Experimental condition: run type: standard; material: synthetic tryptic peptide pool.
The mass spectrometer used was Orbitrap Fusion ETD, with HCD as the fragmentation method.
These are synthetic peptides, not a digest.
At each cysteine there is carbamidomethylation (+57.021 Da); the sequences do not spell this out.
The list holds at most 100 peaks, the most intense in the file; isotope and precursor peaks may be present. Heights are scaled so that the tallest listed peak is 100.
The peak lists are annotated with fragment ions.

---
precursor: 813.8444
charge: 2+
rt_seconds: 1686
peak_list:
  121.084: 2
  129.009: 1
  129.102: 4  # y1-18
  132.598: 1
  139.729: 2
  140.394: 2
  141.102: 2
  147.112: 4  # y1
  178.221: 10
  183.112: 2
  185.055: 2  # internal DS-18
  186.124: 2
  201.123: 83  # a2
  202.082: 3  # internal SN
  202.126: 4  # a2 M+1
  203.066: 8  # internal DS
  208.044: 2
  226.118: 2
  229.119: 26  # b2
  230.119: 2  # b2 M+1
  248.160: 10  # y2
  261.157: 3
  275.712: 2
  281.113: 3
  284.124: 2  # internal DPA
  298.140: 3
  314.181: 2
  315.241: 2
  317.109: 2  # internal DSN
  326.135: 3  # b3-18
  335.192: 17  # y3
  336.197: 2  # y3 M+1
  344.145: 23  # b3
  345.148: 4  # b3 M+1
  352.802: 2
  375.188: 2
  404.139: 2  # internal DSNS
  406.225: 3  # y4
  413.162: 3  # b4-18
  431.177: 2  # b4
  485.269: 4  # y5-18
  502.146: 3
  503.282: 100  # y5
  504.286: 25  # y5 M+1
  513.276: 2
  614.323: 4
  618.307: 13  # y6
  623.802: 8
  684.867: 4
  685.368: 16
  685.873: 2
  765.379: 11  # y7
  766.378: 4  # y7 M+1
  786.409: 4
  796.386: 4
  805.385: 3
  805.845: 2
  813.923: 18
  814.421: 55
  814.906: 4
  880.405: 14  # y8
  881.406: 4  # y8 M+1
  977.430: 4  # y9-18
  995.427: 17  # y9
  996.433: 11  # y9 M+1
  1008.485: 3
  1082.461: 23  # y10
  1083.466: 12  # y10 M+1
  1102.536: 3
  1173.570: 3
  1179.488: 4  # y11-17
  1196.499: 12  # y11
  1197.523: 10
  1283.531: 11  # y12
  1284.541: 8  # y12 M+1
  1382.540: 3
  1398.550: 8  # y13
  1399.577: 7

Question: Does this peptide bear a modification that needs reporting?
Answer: No, nothing to report.

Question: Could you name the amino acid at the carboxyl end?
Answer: K, that is, lysine.

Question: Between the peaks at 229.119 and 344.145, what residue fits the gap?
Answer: Gap of 115.026 observed, consistent with residue mass 115.027 for aspartate (D).

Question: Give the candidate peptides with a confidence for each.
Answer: DLDSNSDDFDPASTK [almost certain]

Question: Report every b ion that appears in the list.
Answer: b2, b3 and b4.

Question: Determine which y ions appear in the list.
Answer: y1, y2, y3, y4, y5, y6, y7, y8, y9, y10, y11, y12 and y13.

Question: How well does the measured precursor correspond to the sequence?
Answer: Calculated m/z: 813.8419; error: +3.0 ppm.